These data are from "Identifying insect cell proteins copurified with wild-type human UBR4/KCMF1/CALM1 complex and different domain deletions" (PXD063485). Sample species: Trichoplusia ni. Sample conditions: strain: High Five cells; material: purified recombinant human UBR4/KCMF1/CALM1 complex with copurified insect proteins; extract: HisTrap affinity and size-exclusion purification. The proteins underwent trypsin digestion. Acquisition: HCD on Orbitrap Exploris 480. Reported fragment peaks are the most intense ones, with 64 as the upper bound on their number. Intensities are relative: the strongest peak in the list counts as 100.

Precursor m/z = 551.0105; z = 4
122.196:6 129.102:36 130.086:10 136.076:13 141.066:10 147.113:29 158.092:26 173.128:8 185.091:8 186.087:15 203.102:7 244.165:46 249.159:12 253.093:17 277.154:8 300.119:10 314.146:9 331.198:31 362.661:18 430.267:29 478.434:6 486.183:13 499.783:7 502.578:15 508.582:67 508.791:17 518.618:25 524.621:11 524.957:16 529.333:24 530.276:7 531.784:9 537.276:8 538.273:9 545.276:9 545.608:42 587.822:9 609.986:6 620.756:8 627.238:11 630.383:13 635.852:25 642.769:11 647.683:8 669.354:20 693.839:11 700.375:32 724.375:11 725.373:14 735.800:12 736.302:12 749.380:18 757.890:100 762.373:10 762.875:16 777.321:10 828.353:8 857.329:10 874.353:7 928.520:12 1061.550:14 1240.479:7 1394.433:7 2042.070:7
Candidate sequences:
* (cam)-TESHDTEKPSDADTTVVSPK: 0.50
* TESH(cam)DTEKPSDADTTVVSPK: 0.20
Peak identities under the best match:
122.196 6 unknown
129.102 36 y1-H2O+
130.086 10 y1-NH3+
136.076 13 unknown
141.066 10 unknown
147.113 29 y1+
158.092 26 unknown
173.128 8 unknown
185.091 8 unknown
186.087 15 unknown
203.102 7 unknown
244.165 46 y2+
249.159 12 unknown
253.093 17 unknown
277.154 8 unknown
300.119 10 internal-PSD
314.146 9 unknown
331.198 31 y3+
362.661 18 unknown
430.267 29 y4+
478.434 6 unknown
486.183 13 internal-PSDAD
499.783 7 unknown
502.578 15 unknown
508.582 67 unknown
508.791 17 unknown
518.618 25 unknown
524.621 11 unknown
524.957 16 unknown
529.333 24 y5+
530.276 7 unknown
531.784 9 unknown
537.276 8 unknown
538.273 9 unknown
545.276 9 unknown
545.608 42 unknown
587.822 9 unknown
609.986 6 unknown
620.756 8 unknown
627.238 11 b5+
630.383 13 y6+
635.852 25 unknown
642.769 11 b11++
647.683 8 unknown
669.354 20 unknown
693.839 11 unknown
700.375 32 unknown
724.375 11 unknown
725.373 14 unknown
735.800 12 b13++
736.302 12 b13++ M+1
749.380 18 unknown
757.890 100 unknown
762.373 10 unknown
762.875 16 unknown
777.321 10 b14-H2O++
828.353 8 unknown
857.329 10 b7+
874.353 7 unknown
928.520 12 unknown
1061.550 14 unknown
1240.479 7 unknown
1394.433 7 unknown
2042.070 7 unknown